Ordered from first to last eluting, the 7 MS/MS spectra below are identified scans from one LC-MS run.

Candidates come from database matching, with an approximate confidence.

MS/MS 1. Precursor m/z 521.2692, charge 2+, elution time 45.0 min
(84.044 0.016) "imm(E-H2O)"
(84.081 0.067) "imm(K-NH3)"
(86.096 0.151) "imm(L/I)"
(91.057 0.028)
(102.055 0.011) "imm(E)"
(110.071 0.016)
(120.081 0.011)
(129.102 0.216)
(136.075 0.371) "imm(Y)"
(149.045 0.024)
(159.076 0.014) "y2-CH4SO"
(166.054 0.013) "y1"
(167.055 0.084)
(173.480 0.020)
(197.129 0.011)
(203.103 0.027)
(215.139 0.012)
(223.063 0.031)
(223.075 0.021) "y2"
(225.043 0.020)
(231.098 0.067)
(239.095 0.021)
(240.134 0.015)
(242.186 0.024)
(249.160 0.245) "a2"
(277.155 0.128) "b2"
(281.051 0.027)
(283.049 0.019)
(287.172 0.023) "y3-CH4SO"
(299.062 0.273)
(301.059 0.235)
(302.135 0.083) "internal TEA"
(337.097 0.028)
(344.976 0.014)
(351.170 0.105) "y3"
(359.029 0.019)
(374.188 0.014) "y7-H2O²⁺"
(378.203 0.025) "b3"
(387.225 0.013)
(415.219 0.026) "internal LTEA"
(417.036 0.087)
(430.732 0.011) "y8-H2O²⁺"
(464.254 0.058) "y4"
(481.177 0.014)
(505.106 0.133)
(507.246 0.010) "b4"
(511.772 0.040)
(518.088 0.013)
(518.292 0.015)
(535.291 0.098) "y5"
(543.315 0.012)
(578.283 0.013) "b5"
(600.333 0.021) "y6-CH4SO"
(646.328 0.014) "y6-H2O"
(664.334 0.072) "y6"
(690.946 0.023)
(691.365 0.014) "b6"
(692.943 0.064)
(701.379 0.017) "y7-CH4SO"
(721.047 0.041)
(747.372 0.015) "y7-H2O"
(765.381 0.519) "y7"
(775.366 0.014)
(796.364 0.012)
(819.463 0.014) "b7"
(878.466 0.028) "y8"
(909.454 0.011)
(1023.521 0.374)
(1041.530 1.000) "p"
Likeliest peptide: YLTEALKGM(ox)
P(correct): 0.99
Mods: oxidation on M9
Intensity explained: 60%
Backbone bonds with an ion: 8 of 8
Organism: Homo sapiens

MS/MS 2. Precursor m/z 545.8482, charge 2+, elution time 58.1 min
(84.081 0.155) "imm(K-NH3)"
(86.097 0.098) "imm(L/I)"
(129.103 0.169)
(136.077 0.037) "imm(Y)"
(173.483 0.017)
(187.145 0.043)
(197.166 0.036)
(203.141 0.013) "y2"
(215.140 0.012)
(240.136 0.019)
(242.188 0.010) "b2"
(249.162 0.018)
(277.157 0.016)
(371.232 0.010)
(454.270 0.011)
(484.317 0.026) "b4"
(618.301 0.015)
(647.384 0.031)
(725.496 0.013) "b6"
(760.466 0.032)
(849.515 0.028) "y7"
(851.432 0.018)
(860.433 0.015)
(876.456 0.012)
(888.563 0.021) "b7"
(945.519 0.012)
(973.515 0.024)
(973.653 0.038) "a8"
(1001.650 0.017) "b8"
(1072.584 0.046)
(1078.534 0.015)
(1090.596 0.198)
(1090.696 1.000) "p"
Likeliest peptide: KILEKIYLA
P(correct): 0.90
Mods: none
Intensity explained: 65%
Backbone bonds with an ion: 5 of 8
Organism: Homo sapiens

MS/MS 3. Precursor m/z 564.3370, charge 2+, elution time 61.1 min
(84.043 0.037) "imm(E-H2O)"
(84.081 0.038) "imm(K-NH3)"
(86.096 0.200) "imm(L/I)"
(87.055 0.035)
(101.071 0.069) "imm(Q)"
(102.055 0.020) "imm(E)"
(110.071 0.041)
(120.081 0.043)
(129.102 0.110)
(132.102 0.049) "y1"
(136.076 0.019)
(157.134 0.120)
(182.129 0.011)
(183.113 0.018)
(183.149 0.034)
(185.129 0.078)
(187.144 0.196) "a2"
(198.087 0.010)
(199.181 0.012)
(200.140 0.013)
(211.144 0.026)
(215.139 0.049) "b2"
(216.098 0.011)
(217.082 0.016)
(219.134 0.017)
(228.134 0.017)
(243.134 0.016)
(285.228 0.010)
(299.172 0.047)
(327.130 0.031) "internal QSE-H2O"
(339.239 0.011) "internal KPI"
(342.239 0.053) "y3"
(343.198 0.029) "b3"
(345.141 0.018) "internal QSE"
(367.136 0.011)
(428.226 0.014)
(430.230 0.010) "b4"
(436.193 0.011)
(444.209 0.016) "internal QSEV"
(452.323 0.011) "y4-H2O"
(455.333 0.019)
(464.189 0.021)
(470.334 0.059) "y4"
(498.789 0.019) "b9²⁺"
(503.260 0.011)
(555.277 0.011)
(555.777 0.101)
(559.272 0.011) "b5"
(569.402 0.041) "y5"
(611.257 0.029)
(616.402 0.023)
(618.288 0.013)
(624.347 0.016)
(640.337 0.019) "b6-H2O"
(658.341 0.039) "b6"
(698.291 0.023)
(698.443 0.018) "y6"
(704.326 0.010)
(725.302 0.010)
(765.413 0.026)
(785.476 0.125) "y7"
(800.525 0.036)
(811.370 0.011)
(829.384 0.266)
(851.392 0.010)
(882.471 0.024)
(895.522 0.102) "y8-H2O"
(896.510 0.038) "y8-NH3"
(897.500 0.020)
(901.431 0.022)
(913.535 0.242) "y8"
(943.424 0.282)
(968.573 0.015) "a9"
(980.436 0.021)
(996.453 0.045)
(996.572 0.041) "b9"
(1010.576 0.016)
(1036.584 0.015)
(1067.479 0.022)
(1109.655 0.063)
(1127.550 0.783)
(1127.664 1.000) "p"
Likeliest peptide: TLQSEVKPIL
P(correct): 0.99
Mods: none
Intensity explained: 49%
Backbone bonds with an ion: 7 of 9
Organism: Homo sapiens

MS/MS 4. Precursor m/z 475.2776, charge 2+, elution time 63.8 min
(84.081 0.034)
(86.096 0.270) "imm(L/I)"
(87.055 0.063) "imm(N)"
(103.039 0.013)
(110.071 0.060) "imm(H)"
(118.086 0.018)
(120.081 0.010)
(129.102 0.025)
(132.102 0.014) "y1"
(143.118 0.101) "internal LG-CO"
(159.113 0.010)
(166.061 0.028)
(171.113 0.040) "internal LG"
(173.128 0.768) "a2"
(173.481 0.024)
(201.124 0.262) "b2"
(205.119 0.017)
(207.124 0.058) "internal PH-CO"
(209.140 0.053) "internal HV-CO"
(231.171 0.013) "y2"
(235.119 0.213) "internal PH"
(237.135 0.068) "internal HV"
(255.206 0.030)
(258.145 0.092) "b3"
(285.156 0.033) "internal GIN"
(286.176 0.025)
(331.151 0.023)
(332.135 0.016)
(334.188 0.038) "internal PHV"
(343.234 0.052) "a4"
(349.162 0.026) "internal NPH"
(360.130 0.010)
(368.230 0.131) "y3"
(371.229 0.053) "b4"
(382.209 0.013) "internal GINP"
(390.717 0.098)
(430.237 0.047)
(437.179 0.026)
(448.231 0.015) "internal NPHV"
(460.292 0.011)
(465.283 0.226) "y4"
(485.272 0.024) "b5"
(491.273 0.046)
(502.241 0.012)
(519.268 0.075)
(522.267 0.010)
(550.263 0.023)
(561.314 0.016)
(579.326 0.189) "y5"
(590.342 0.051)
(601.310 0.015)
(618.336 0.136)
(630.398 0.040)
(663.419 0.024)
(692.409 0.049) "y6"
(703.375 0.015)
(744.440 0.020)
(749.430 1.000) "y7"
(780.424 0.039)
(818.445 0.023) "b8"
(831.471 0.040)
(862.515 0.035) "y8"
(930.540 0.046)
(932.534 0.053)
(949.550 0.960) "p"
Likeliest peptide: SLGINPHVL
P(correct): 0.99
Mods: none
Intensity explained: 81%
Backbone bonds with an ion: 8 of 8
Organism: Homo sapiens
Likely also present: KLFAGINSV [z=2] - y1 (118.086), y2 (205.119), b4 (460.292), b6 (630.398), b7 (744.440), b8 (831.471)

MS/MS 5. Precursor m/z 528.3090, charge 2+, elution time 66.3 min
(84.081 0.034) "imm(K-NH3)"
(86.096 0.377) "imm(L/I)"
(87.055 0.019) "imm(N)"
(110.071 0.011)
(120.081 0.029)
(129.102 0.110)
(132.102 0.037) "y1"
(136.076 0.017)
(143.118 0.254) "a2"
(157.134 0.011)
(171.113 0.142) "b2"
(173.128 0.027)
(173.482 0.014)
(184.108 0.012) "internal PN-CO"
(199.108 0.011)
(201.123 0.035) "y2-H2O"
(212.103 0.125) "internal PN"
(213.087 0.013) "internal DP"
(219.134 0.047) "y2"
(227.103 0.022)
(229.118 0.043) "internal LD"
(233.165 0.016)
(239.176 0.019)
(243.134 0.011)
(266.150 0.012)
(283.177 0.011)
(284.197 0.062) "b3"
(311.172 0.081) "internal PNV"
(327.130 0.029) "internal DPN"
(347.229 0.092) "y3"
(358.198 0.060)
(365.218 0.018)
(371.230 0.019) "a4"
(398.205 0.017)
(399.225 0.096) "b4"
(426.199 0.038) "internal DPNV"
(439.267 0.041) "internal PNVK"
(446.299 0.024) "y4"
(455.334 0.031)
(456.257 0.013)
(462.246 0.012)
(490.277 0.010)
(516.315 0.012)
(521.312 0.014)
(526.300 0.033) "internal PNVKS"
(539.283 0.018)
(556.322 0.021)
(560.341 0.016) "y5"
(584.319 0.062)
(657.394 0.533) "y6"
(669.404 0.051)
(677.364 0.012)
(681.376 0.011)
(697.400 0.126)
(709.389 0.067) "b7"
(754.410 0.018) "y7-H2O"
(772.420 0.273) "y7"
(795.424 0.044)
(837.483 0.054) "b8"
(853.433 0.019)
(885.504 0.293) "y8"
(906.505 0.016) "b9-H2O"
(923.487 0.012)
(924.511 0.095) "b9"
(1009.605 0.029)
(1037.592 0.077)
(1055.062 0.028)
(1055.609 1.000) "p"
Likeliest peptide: GLLDPNVKSI
P(correct): 0.99
Mods: none
Intensity explained: 80%
Backbone bonds with an ion: 8 of 9
Organism: Homo sapiens

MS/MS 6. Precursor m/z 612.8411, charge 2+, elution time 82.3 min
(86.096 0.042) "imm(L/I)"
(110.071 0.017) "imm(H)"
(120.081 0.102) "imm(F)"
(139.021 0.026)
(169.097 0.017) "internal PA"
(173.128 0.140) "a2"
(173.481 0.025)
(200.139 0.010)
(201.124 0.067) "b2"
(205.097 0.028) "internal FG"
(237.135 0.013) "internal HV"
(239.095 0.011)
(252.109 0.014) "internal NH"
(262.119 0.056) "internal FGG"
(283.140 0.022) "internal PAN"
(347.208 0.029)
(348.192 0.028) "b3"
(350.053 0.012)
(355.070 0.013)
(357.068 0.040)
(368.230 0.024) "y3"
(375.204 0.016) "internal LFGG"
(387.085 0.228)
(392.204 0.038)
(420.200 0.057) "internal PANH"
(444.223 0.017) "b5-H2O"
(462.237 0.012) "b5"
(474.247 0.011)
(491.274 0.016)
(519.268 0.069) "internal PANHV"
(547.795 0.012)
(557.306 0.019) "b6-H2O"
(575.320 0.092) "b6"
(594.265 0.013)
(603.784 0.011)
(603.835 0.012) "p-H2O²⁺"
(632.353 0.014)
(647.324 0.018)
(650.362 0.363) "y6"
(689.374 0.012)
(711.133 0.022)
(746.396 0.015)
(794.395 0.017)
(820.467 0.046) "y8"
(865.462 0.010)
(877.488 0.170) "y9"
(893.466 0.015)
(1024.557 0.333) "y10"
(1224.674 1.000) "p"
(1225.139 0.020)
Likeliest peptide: SLFGGLPANHVL
P(correct): 0.99
Mods: none
Intensity explained: 81%
Backbone bonds with an ion: 6 of 11
Organism: Homo sapiens

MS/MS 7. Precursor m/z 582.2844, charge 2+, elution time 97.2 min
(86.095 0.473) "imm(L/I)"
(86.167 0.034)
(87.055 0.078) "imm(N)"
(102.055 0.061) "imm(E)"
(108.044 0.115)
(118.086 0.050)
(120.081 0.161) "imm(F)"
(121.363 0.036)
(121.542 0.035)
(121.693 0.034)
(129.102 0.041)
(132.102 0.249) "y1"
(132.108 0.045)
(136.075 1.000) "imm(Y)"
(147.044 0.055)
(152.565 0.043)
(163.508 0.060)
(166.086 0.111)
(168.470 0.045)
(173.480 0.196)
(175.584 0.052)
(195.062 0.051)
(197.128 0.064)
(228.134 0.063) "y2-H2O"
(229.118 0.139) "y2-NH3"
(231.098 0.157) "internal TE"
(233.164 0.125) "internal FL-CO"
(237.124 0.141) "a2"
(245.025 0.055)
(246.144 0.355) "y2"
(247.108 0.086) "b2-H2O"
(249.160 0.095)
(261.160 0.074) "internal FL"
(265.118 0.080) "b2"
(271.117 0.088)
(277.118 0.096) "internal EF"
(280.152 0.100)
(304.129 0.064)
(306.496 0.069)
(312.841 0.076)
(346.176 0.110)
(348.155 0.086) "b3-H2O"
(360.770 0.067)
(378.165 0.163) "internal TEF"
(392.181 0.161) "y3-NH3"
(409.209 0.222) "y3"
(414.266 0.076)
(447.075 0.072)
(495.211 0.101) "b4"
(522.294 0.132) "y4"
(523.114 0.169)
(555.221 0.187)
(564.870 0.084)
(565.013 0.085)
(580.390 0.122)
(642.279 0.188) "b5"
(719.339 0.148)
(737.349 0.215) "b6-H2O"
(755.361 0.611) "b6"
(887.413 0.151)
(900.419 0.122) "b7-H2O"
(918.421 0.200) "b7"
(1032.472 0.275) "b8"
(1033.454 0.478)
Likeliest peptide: YTTEFLYNL
P(correct): 0.99
Mods: none
Intensity explained: 63%
Backbone bonds with an ion: 6 of 8
Organism: Homo sapiens

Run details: Taxonomy: Homo sapiens. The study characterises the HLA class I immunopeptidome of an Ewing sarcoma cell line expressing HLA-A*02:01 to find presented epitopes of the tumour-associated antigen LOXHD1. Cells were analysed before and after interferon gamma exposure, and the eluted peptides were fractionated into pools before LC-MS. Peptides analyzed as is, no protease digest. Acquisition instrument: Orbitrap Fusion.